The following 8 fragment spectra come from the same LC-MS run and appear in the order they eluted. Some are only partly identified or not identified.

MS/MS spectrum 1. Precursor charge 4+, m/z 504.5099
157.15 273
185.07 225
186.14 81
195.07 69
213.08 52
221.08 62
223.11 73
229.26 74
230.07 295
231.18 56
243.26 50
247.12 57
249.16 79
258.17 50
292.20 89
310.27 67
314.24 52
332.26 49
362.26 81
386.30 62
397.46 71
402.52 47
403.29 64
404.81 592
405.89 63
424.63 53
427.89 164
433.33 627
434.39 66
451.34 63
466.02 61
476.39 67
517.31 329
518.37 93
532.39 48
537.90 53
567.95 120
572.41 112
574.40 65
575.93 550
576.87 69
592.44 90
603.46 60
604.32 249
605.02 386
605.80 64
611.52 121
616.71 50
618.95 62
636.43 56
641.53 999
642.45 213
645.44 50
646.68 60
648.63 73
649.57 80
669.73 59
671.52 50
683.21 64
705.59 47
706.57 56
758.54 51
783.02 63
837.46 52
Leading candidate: unidentified

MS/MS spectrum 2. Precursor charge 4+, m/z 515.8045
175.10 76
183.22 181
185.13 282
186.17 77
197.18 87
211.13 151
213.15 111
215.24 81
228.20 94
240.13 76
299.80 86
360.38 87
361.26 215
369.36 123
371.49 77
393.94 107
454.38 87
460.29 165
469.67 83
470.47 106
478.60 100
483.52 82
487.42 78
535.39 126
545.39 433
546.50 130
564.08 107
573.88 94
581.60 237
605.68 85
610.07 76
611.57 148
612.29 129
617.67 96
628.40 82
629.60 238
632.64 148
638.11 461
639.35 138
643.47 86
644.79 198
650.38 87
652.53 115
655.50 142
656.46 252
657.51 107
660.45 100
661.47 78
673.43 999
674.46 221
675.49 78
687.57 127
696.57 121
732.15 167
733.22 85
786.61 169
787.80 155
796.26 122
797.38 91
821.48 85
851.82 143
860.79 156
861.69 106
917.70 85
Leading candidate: KVIEQAQHINLLQK[Carbamidomethyl]NVK [high, 85%]
Calculated mass: 2059.1902 Da
Bonds covered: 12 of 16
Assignments: 228.20 -> b2; 299.80 -> b5^2; 360.38 -> y3; 393.94 -> y6^2; 470.47 -> b4; 545.39 -> y4; 546.50 -> y4 M+1; 564.08 -> y9^2; 581.60 -> b10^2; 632.64 -> y10^2; 638.11 -> b11^2; 673.43 -> y5; 674.46 -> y5 M+1; 696.57 -> y11^2; 732.15 -> y12^2; 786.61 -> y6; 796.26 -> y13^2; 860.79 -> y14^2

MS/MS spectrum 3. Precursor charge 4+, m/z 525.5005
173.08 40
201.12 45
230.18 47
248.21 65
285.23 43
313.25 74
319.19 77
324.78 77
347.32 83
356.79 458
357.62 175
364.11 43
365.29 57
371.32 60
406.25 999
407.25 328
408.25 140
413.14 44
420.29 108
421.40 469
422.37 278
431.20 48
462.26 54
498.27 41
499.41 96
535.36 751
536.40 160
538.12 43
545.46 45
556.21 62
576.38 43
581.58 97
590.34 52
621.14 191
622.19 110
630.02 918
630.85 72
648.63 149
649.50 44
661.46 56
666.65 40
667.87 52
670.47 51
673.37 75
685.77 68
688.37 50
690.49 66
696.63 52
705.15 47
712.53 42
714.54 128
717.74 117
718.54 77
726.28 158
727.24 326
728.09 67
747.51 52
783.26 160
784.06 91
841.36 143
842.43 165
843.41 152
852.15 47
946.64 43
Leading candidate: ISYNPDEPSKPSNIESATK plus a sodium ion in place of a proton (+21.982 Da), site not determined [high, 90%]
Assignments: 173.08 -> a2; 201.12 -> b2; 230.18 -> y2-H2O; 248.21 -> y2; 319.19 -> y3; 364.11 -> b3; 406.25 -> y4; 407.25 -> y4 M+1; 420.29 -> y12^3; 421.40 -> b7^2; 535.36 -> y5; 536.40 -> y5 M+1; 538.12 -> y10^2; 581.58 -> y11^2; 630.02 -> y12^2; 648.63 -> y6; 649.50 -> y6 M+1; 673.37 -> b6-NH3; 690.49 -> b6; 717.74 -> b13-H2O^2 or b13-NH3^2; 726.28 -> b13^2; 783.26 -> b14^2; 841.36 -> b7; 946.64 -> y9

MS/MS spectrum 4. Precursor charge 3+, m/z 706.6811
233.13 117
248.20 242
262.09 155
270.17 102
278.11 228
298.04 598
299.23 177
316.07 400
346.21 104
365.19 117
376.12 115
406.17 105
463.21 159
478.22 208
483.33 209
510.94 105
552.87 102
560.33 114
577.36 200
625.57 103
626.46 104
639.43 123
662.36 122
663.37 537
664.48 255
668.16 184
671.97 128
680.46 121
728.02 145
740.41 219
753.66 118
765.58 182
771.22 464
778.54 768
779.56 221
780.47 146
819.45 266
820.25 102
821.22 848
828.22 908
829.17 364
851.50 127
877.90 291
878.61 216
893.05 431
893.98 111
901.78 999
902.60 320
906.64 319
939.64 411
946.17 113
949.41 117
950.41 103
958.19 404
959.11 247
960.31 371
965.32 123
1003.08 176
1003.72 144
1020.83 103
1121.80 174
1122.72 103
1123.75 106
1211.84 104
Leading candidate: DSLFNYQ[Deamidated]KTNKDSNTLTK [low, 45%]; DSLFNYQKTN[Deamidated]KDSNTLTK [very low, 35%]; DSLFN[Deamidated]YQKTNKDSNTLTK [very low, 10%]; DSLFNYQKTNKDSN[Deamidated]TLTK [very low, 5%]
The fragments leave the site open.
Assignments (best match): 248.20 -> y2; 316.07 -> b3; 463.21 -> b4; 510.94 -> y9^2; 560.33 -> b5-NH3; 577.36 -> b5; 625.57 -> y11^2; 663.37 -> y6; 664.48 -> y6 M+1; 740.41 -> b6; 778.54 -> y7; 779.56 -> y7 M+1; 851.50 -> b7-H2O; 901.78 -> y15^2; 906.64 -> y8; 1121.80 -> y10; 1122.72 -> y10 M+1

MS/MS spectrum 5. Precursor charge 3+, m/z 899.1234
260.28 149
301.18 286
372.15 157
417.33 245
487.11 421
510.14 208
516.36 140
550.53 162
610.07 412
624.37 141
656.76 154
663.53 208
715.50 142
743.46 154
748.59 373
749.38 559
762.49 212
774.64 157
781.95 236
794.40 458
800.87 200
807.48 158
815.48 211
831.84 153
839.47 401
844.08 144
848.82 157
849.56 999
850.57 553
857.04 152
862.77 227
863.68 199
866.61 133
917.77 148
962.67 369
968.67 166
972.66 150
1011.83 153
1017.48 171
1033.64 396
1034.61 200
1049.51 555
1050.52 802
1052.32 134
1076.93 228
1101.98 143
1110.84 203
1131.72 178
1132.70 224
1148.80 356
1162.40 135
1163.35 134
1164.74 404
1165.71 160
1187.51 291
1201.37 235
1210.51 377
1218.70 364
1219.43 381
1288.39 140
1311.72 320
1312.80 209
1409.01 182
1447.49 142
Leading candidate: VLFRPSDTTNSSNQDALSSNTSLKL [very high, 99%]
Calculated mass: 2694.3461 Da
Bonds covered: 11 of 24
Assignments: 260.28 -> y2; 516.36 -> b4; 610.07 -> b11^2; 762.49 -> y7; 774.64 -> b14^2; 815.48 -> b7; 849.56 -> y8; 850.57 -> y8 M+1; 962.67 -> y9; 1017.48 -> b9; 1033.64 -> y10; 1034.61 -> y10 M+1; 1131.72 -> b10 or y11-NH3; 1148.80 -> y11; 1162.40 -> b22^2; 1218.70 -> b11 or b23^2

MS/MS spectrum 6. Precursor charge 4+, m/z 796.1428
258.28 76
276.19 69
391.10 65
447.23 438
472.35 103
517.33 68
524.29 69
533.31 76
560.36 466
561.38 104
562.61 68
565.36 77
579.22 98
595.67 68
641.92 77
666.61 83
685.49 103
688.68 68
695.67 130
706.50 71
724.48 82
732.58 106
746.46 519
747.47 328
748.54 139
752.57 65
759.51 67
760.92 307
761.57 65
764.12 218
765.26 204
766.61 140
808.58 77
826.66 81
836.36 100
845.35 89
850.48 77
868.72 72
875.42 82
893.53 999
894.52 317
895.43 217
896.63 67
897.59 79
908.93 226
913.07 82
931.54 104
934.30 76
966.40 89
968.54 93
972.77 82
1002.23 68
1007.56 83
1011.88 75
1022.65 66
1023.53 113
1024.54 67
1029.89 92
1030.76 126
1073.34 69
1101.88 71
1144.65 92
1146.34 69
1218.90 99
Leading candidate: KNWIQYKEGFGHLSPTGNTEFWLGNEK selected as M+1 [low, 45%]; KNWIQYKEGFGHLSPTGN[Deamidated]TEFWLGNEK [very low, 20%]; KN[Deamidated]WIQYKEGFGHLSPTGNTEFWLGNEK [very low, 10%]
Assignments (best match): 258.28 -> y2-H2O; 276.19 -> y2; 447.23 -> y4; 524.29 -> b4-H2O; 560.36 -> y5; 561.38 -> y5 M+1; 746.46 -> y6; 747.47 -> y6 M+1; 845.35 -> b14^2; 875.42 -> y7-H2O; 893.53 -> y7; 894.52 -> y7 M+1; 931.54 -> b24^3; 972.77 -> b17^2; 1022.65 -> y8; 1029.89 -> b18^2; 1144.65 -> b20^2

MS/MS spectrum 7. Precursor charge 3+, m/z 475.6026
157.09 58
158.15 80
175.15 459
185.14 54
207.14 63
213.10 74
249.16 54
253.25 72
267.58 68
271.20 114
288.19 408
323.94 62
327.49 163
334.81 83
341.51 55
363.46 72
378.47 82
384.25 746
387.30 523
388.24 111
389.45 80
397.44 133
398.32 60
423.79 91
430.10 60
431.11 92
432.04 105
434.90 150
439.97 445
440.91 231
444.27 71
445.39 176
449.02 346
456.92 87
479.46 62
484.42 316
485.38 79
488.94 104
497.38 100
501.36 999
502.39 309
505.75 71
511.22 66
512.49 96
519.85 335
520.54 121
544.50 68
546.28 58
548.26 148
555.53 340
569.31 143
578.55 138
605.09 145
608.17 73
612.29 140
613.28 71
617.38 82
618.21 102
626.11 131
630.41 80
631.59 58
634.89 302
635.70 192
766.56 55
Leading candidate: GVLKVFLENVIR with a calcium ion in place of two protons (+37.947 Da) (unlocalised) [high, 90%]
Assignments: 158.15 -> y1-NH3; 175.15 -> y1; 249.16 -> b5^2; 271.20 -> y2-NH3; 288.19 -> y2; 334.81 -> y5^2; 387.30 -> y3; 388.24 -> y3 M+1; 423.79 -> y10^3; 456.92 -> y11^3; 497.38 -> b5; 501.36 -> y4; 502.39 -> y4 M+1; 519.85 -> b9^2; 569.31 -> b10^2 or y9-H2O^2; 578.55 -> y9^2; 626.11 -> b11^2 or y10-H2O^2; 634.89 -> y10^2

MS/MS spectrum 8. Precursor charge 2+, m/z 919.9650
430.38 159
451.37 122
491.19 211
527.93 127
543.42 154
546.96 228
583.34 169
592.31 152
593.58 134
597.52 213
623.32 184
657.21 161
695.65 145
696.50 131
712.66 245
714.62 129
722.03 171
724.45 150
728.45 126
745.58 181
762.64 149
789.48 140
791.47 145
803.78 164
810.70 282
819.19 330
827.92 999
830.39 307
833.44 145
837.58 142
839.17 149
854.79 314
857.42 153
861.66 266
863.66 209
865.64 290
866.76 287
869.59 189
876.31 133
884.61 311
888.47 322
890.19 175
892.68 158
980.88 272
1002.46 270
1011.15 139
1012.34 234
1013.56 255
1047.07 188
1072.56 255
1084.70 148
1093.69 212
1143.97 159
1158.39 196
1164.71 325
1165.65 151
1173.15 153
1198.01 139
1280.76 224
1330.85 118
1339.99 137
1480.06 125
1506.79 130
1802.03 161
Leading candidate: LAPDYDALDVANKIGII and a calcium ion in place of two protons (+37.947 Da), position not fixed by the fragments [high, 90%]
Assignments: 543.42 -> y5; 722.03 -> y13^2; 728.45 -> y7 or b7-H2O; 819.19 -> y15-H2O^2; 827.92 -> y15^2 or y8; 854.79 -> b16^2 or y16-H2O^2; 863.66 -> y16^2; 1012.34 -> b9; 1093.69 -> y10; 1164.71 -> y11; 1165.65 -> y11 M+1

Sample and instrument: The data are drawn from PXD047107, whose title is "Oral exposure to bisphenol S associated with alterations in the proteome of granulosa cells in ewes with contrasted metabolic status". Sample from Ovis aries. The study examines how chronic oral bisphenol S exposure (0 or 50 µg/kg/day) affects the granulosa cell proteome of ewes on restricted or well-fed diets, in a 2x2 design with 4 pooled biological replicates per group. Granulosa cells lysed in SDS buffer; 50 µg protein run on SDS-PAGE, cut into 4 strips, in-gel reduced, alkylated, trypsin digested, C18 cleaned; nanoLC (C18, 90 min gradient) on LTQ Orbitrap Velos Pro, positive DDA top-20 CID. The sample: strain: Ile-de-France; material: granulosa cells from preovulatory follicles; fraction: gel band 4. The enzyme used for digestion was trypsin. Measured on LTQ Orbitrap Velos. Fragments were measured at unit resolution, so match them within 0.5 m/z.